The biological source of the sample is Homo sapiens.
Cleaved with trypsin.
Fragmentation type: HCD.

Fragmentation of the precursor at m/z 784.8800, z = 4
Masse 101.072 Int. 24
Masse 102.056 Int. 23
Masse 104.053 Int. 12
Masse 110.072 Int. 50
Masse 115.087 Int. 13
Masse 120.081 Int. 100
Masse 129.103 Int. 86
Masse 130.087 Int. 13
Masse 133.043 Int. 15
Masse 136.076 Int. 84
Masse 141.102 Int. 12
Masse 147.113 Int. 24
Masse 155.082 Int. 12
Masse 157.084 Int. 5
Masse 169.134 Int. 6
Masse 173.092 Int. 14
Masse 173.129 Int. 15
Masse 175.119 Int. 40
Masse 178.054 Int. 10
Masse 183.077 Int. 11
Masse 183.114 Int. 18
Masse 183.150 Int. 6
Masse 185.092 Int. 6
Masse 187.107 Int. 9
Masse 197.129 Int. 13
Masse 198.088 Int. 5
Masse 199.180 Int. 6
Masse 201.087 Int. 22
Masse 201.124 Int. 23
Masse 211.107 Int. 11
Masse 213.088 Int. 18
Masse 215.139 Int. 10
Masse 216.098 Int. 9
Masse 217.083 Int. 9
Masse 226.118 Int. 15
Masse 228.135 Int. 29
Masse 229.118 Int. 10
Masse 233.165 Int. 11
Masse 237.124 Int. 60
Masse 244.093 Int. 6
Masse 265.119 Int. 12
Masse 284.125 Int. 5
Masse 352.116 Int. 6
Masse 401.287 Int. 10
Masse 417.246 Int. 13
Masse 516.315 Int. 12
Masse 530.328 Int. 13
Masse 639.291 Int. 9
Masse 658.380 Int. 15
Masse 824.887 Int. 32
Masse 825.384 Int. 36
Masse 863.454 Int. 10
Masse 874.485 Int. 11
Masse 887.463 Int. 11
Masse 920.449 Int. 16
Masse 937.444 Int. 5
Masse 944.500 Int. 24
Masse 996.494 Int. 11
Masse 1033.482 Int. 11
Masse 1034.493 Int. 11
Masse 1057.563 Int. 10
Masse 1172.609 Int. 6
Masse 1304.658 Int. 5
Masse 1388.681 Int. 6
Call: TYTETVN(+0.98)HHYLLFQDTDLGSFHDLLR (prob. 0.55); alternatively TYTETVNHHYLLFQ(+0.98)DTDLGSFHDLLR (prob. 0.30); alternatively TYTETVNHHYLLFQDTDLGSFHDLLR isolated at M+1 (prob. 0.05)
Species: Homo sapiens
Observed mass: 3135.491 Da
Interpreted peaks (top candidate): {"175.119": "y1", "401.287": "y3", "516.315": "y4", "944.500": "y8", "1172.609": "y10", "1388.681": "y12", "265.119": "b2", "237.124": "a2", "101.072": "Imm-Q", "102.056": "Imm-E", "110.072": "Imm-H", "120.081": "Imm-F", "136.076": "Imm-Y"}